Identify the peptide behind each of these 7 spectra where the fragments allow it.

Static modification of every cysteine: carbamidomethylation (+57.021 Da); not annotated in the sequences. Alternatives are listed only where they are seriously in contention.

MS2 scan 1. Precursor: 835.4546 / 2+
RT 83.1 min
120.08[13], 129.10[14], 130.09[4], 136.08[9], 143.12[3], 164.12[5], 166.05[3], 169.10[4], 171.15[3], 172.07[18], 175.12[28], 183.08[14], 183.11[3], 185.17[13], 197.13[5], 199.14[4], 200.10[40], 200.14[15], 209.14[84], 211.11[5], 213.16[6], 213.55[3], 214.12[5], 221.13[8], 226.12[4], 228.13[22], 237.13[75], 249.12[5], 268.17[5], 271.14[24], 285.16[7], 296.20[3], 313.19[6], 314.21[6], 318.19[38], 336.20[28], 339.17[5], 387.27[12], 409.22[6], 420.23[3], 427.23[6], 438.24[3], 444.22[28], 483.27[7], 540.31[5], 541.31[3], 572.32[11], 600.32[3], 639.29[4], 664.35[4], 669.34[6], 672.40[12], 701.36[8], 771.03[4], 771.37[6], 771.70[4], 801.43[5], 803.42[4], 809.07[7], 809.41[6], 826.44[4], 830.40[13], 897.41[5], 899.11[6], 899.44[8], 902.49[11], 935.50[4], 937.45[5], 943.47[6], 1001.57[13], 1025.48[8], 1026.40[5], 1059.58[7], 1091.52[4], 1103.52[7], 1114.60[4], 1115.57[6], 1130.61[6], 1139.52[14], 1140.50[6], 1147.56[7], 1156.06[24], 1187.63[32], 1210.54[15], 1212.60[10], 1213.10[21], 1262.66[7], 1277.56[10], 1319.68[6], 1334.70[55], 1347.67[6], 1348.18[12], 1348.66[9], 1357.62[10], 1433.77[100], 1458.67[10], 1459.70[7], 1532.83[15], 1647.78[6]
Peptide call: HVVFGEVTEGLDVLR
How sure: 0.99
Modifications: none; Formula: C75H120N20O23; Protein: Peptidyl-prolyl cis-trans isomerase E (PPIE, Q9UNP9); Observed mass: 1668.895 Da
Ion assignments: y1 175.12 | y3 387.27 | y6 672.40 | y8 902.49 | y9 1001.57 | y10 1130.61 | y11 1187.63 | y12 1334.70 | y13 1433.77 | y14 1532.83 | b2 237.13 | b3 336.20 | b4 483.27 | b6 669.34 | b3-H2O 318.19 | a2 209.14 | parent-H2O(2+) 826.44 | int(VV-CO) 171.15 | int(VL-CO) 185.17 | int(VV) 199.14 | int(VL) 213.16 | imm F 120.08

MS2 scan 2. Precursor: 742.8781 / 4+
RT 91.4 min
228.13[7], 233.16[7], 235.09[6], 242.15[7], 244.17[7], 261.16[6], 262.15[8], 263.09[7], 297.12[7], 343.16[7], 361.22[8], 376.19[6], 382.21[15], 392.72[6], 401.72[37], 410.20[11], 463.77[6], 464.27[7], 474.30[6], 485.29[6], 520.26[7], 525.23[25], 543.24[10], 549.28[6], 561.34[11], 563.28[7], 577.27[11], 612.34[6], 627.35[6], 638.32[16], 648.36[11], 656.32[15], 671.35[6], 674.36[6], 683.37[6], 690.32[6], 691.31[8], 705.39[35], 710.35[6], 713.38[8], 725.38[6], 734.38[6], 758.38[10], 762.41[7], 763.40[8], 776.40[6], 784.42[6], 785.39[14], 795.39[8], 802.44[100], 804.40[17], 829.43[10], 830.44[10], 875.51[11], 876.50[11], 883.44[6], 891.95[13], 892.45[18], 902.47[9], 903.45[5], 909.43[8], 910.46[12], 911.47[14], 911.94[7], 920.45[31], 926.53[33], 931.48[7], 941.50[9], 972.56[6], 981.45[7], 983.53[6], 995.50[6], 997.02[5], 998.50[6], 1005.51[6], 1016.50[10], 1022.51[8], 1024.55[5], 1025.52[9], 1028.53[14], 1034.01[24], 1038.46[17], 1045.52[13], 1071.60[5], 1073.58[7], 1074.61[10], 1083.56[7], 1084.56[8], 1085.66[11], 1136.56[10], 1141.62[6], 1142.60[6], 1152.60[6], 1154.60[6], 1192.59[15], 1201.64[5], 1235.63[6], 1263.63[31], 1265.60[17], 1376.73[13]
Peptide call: EAGGIDLFVGGIGPDGHIAFNEPGSSLVSR
How sure: 0.99
Modifications: none; Formula: C131H202N36O43; Protein: Glucosamine-6-phosphate deaminase 2 (GNPDA2, Q8TDQ7); Observed mass: 2967.483 Da
Ion assignments: y2 262.15 | y3 361.22 | y4 474.30 | y5 561.34 | y6 648.36 | y7 705.39 | y8 802.44 | y8(2+) 401.72 | y9 931.48 | y10 1045.52 | y11 1192.59 | y12 1263.63 | y13 1376.73 | y17(2+) 891.95 | y18(2+) 920.45 | y20(2+) 1005.51 | y21(2+) 1034.01 | y22(2+) 1083.56 | b6 543.24 | b7 656.32 | b9 902.47 | b11 1016.50 | y8-H2O 784.42 | y8-H2O(2+) 392.72 | y17-NH3(2+) 883.44 | y18-NH3(2+) 911.94 | b4-H2O 297.12 | b5-H2O 410.20 | b6-H2O 525.23 | b7-H2O 638.32 | b8-H2O 785.39 | b11-H2O 998.50 | int(GGI) 228.13 | int(LF-CO) 233.16 | int(LF) 261.16 | int(GGID) 343.16 | int(DLF) 376.19 | y17(2+) isotope 892.45

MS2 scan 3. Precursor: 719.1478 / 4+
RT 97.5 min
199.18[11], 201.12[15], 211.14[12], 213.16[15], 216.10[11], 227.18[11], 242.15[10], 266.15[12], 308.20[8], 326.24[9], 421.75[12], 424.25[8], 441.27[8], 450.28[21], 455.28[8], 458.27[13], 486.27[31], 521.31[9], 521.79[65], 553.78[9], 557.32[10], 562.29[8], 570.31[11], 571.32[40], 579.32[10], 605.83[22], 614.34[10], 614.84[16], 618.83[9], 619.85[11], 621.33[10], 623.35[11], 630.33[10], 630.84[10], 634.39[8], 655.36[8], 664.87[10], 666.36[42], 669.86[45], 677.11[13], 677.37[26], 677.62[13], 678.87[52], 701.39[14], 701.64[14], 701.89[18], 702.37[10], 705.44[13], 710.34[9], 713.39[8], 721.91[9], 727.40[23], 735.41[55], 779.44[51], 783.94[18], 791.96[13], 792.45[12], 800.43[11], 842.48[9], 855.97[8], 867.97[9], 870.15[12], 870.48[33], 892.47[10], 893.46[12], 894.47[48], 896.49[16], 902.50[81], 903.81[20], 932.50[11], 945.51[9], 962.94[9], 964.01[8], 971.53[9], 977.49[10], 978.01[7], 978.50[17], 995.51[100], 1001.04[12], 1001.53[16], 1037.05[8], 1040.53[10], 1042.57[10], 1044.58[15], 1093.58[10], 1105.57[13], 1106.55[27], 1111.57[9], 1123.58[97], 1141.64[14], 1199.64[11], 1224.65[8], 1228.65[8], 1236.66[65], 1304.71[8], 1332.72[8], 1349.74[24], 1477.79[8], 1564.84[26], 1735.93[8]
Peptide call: APPPLAAALAHEAVSQLLQTDLSEFRK
How sure: 0.99
Modifications: none; Formula: C129H209N35O39; Protein: Protein phosphatase 1F (PPM1F, P49593); Observed mass: 2872.562 Da
Ion assignments: y3 450.28 | y4 579.32 | y5 666.36 | y6 779.44 | y7 894.47 | y8 995.51 | y9 1123.58 | y9(2+) 562.29 | y10 1236.66 | y10(2+) 618.83 | y11 1349.74 | y12 1477.79 | y13 1564.84 | y15(2+) 867.97 | y16(2+) 932.50 | y22(2+) 1199.64 | y24(2+) 1304.71 | y24(3+) 870.15 | y25(3+) 902.50 | b3 266.15 | b12(2+) 570.31 | b13(2+) 605.83 | b14(2+) 655.36 | y8-H2O 977.49 | y8-NH3 978.50 | y9-H2O 1105.57 | y9-NH3 1106.55 | y9-NH3(2+) 553.78 | y11-NH3 1332.72 | b5-H2O 458.27 | int(LL-CO) 199.18 | int(LS) 201.12 | int(PL) 211.14 | int(SQ) 216.10 | int(LL) 227.18 | int(QL) 242.15 | int(PPL) 308.20 | int(PLAAA) 424.25 | int(PPLAAA) 521.31

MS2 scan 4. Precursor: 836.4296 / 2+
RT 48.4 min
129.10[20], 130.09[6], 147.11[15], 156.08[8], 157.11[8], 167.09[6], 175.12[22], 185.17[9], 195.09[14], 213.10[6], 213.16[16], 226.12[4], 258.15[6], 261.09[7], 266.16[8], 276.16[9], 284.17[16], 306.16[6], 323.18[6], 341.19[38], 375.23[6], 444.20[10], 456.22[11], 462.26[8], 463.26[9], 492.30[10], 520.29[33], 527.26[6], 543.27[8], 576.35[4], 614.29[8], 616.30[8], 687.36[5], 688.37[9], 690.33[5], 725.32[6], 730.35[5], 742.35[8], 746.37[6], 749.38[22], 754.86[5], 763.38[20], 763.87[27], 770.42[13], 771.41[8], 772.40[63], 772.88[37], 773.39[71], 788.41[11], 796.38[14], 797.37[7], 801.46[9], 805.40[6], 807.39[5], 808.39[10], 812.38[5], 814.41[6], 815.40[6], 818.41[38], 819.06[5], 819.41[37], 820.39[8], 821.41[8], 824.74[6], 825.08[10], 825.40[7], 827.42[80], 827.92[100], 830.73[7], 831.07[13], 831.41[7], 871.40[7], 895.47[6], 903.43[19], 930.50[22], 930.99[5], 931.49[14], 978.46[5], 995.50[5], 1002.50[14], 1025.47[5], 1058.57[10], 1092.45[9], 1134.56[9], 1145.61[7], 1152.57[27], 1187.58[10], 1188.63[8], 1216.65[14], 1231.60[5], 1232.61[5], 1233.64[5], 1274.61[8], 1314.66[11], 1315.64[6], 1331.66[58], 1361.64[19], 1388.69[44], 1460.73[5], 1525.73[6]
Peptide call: RTYVPALEQSADGHK
How sure: 0.99
Modifications: none; Formula: C72H114N22O24; Protein: RNA-binding protein 10 (RBM10, P98175); Observed mass: 1670.845 Da
Ion assignments: y1 147.11 | y2 284.17 | y3 341.19 | y4 456.22 | y5 527.26 | y6 614.29 | y7 742.35 | y8 871.40 | y11 1152.57 | b4 520.29 | b6 688.37 | b7 801.46 | b8 930.50 | b9 1058.57 | b10 1145.61 | b11 1216.65 | b12 1331.66 | b13 1388.69 | b14 1525.73 | b14(2+) 763.38 | y1-H2O 129.10 | y1-NH3 130.09 | y2-H2O 266.16 | y3-H2O 323.18 | y7-NH3 725.32 | y11-H2O 1134.56 | y12-H2O 1233.64 | y14-H2O(2+) 749.38 | b14-NH3(2+) 754.86 | a4 492.30 | parent-H2O(2+) 827.42 | parent-NH3(2+) 827.92 | int(GH-CO) 167.09 | int(GH) 195.09 | b14(2+) isotope 763.87

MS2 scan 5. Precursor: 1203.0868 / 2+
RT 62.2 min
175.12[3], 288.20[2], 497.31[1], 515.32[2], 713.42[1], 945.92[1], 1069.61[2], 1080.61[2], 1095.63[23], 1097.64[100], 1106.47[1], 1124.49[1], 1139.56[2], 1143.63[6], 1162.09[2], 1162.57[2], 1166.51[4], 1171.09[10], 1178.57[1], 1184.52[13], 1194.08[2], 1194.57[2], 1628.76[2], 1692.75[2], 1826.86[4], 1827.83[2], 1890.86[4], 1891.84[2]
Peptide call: KLTATPTPLGGM(+15.99)TGFHMQTEDR
How sure: 0.30
Other candidates: KLTATPTPLGGMTGFHM(+15.99)QTEDR 0.30; other 0.40
The site of the modification is ambiguous.
Observed mass: 2404.159 Da
Ion assignments, assuming the first: y1 175.12 | y15 1692.75 | y17 1890.86 | y17(2+) 945.92 | b5 515.32 | b7 713.42 | y15-CH4SO 1628.76 | y17-CH4SO 1826.86 | b5-H2O 497.31 | parent-CH4SO(2+) 1171.09 | parent-H2O(2+) 1194.08 | parent-NH3(2+) 1194.57

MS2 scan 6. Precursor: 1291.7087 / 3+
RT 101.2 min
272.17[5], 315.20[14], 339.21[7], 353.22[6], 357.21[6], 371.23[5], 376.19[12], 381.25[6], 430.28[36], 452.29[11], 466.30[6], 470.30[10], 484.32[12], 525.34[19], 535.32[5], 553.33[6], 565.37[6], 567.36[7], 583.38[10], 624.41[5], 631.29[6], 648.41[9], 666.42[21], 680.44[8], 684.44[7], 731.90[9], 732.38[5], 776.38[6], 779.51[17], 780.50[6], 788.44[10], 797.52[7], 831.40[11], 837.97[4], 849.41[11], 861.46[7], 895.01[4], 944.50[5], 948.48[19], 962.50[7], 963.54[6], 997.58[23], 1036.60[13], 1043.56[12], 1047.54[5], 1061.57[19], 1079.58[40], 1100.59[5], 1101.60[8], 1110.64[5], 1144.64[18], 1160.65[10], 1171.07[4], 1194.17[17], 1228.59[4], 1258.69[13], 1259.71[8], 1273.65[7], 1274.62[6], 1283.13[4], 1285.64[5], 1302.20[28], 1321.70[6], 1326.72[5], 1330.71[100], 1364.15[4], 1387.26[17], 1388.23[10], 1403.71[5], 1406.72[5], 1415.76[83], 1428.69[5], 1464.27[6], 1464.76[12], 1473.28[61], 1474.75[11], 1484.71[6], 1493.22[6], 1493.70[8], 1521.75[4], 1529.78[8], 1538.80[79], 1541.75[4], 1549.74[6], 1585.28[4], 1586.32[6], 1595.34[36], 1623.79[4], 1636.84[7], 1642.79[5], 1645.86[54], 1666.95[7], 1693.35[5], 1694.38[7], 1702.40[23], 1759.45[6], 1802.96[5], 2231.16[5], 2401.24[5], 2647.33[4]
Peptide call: VVASLLTLMDGIGSEVSEGQVLVLGATNRPHALDAALR
How sure: 0.99
Modifications: none; Formula: C168H286N48O54S; Protein: ATPase family gene 2 protein homolog A (AFG2A, Q8NB90); Observed mass: 3872.104 Da
Ion assignments: y4 430.28 | y9 963.54 | y14(2+) 731.90 | y15(2+) 788.44 | y16(2+) 837.97 | y20(2+) 1036.60 | y22(2+) 1144.64 | y23(2+) 1194.17 | y24(2+) 1258.69 | y25(2+) 1302.20 | y26(2+) 1330.71 | y27(2+) 1387.26 | y28(2+) 1415.76 | y29(2+) 1473.28 | y30(2+) 1538.80 | y31(2+) 1595.34 | y32(2+) 1645.86 | y33(2+) 1702.40 | b4 357.21 | b5 470.30 | b6 583.38 | b7 684.44 | b8 797.52 | b10 1043.56 | b11 1100.59 | y26-H2O(2+) 1321.70 | y29-H2O(2+) 1464.27 | y29-NH3(2+) 1464.76 | y30-H2O(2+) 1529.78 | y31-H2O(2+) 1586.32 | y32-H2O(2+) 1636.84 | b4-H2O 339.21 | b5-H2O 452.29 | b6-H2O 565.37 | b7-H2O 666.42 | b8-H2O 779.51 | int(VASL) 371.23

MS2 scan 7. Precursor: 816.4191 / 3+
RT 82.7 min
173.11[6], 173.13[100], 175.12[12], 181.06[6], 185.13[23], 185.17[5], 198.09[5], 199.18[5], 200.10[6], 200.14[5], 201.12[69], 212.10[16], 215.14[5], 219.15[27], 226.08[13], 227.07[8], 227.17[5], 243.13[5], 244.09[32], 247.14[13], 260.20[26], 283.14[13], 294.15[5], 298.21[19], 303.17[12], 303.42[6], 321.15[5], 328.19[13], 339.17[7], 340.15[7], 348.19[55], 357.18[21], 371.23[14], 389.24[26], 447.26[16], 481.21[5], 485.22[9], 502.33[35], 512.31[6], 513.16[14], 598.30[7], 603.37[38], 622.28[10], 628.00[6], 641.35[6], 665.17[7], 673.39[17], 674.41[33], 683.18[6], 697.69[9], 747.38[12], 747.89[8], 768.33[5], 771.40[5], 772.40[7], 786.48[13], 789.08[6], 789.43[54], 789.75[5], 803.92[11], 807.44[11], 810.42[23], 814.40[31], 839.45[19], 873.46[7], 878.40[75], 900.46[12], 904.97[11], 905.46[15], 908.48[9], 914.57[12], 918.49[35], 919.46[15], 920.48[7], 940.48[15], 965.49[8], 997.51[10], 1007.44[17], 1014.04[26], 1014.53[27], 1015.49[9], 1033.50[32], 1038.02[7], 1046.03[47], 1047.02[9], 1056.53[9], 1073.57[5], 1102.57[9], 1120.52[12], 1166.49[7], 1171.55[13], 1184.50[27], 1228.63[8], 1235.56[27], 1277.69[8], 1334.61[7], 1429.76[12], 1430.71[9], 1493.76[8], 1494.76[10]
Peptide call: QDLPNAMAISEM(+15.99)TDKLGLQSLR
How sure: 0.99
Modifications: oxidation on M12; Formula: C102H175N29O36S2; Protein: ADP-ribosylation factor 4 (ARF4, P18085); Observed mass: 2446.235 Da
Ion assignments: y1 175.12 | y6 673.39 | y7 786.48 | y8 914.57 | y11 1277.69 | y13 1493.76 | y13(2+) 747.38 | y14(2+) 803.92 | y15(2+) 839.45 | y16(2+) 904.97 | y17(2+) 940.48 | y18(2+) 997.51 | y19(2+) 1046.03 | y19(3+) 697.69 | y20(2+) 1102.57 | b2 244.09 | b3 357.18 | y13-CH4SO 1429.76 | y15-CH4SO(2+) 807.44 | y17-CH4SO(2+) 908.48 | b2-H2O 226.08 | b2-NH3 227.07 | b3-H2O 339.17 | b3-NH3 340.15 | b6-NH3 622.28 | parent-H2O(3+) 810.42 | int(PNA) 283.14 | int(PNAMA) 485.22 | int(PNAMAI) 598.30 | y16(2+) isotope 905.46 | y13 isotope 1494.76

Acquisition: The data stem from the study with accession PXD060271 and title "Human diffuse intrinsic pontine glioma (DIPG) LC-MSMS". Taxon: Homo sapiens. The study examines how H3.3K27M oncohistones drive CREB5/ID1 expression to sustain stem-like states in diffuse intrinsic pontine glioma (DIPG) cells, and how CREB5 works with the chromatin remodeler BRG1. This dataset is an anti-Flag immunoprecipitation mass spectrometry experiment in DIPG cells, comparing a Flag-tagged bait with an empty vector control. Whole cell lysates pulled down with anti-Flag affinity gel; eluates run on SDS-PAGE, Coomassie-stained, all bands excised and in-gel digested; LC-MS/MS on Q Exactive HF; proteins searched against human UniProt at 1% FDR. Sample conditions: material: cells; extract: anti-Flag immunoprecipitation. The protease used was trypsin. MS2 spectra: HCD, acquired on Q Exactive HF.